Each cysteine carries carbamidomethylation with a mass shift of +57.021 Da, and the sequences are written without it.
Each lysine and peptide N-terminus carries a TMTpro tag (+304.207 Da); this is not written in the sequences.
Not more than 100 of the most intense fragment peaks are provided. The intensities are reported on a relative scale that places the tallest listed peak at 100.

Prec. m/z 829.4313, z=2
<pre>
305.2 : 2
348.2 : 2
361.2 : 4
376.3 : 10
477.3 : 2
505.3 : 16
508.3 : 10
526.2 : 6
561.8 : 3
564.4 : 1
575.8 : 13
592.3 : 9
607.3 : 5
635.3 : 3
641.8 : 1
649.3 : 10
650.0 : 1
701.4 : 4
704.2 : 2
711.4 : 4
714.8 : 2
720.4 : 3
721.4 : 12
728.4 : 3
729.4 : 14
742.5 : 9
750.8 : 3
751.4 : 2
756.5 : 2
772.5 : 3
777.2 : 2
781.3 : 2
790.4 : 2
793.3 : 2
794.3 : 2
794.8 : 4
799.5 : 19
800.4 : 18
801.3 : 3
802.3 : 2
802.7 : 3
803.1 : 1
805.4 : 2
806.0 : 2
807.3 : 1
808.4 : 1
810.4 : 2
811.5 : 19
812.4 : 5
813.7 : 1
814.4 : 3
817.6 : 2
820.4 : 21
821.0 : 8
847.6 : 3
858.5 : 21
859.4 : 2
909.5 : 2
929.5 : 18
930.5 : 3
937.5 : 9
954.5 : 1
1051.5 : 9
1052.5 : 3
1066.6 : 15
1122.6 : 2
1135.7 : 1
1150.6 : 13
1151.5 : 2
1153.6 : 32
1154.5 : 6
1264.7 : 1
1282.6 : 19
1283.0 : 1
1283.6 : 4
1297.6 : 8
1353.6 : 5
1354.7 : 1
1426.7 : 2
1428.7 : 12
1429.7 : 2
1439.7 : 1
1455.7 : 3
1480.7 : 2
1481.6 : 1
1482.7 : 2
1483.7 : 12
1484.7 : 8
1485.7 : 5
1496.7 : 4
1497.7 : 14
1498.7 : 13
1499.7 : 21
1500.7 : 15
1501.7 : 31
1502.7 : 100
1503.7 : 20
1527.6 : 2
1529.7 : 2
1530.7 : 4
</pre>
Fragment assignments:
y2: 361.2
y3: 508.3
y4: 607.3
y5: 721.4
y6: 858.5
y7: 929.5
y8: 1066.6
y9: 1153.6
y10: 1282.6
b1: 376.3
b2: 505.3
b3: 592.3
b4: 729.4
b6: 937.5
b7: 1051.5
b7^2+: 526.2
b8: 1150.6
b8^2+: 575.8
b9: 1297.6
b9^2+: 649.3
b10: 1483.7
b10^2+: 742.5
b4-H2O: 711.4
a4: 701.4
a5: 772.5
a6: 909.5
a10: 1455.7
precursor-H2O^2+: 820.4
y6 isotope: 859.4
y7 isotope: 930.5
b7 isotope: 1052.5
b8 isotope: 1151.5
y9 isotope: 1154.5
b10 isotope: 1484.7
Possible sequences: {"AESHAHNVFWR": "confident, 99%"}
PTMs: only the fixed ones; Elemental formula: C69[13C]7H109N21[15N]2O19; Theoretical neutral mass: 1656.8446 Da; Precursor error: +2.1 ppm; Bond coverage: 10 of 10; Protein: Amine oxidase (KY5_6313, A0A291QHY4); Residues: 246-256

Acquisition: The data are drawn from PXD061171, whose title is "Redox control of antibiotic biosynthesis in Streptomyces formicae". Sample source (organism): Streptomyces formicae. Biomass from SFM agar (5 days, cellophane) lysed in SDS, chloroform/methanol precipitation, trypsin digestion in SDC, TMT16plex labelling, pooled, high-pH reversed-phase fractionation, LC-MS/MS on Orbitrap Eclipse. Recorded for this sample: material: whole-cell biomass; medium: SFM agar; time: 5 days growth. Cleaved with trypsin. Run on Orbitrap Eclipse, fragmented with CID. MS2 resolution: low (0.5 m/z tolerance).